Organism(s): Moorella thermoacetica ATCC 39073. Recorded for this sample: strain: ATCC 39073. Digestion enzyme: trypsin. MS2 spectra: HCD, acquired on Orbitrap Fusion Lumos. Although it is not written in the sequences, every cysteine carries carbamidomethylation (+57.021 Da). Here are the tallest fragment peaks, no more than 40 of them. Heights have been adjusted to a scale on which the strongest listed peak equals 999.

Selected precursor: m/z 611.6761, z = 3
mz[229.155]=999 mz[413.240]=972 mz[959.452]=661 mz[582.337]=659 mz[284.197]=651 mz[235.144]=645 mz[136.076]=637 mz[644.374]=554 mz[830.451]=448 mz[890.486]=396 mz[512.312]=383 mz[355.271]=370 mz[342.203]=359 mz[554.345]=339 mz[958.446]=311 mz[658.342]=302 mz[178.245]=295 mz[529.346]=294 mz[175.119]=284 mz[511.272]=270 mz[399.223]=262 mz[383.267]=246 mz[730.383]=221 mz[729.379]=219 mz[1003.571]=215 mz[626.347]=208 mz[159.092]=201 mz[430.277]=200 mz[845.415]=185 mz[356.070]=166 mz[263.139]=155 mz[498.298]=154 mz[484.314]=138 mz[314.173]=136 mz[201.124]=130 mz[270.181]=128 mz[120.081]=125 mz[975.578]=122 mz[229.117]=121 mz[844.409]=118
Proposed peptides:
* RPGTGIPPNLWDVVVGR	very likely, 90%
Modifications: none
Formula: C83H133N25O22
Calculated monoisotopic mass: 1832.0057 Da
Share of listed intensity explained: 38%
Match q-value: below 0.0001
Organism: Moorella thermoacetica
Observed mass: 1832.006 Da
Order not fixed by the main ion series: R1-I6, P7-N9, V14-G16
Peak annotations:
y1 175.119
y4 430.277
y5 529.346
y6 644.374
y7 830.451
y11++ 626.347
b6 582.337
b9 890.486
b10 1003.571
a6 554.345
a10 975.578
internal DVV 314.173
internal DVVV 413.240
immonium W 159.092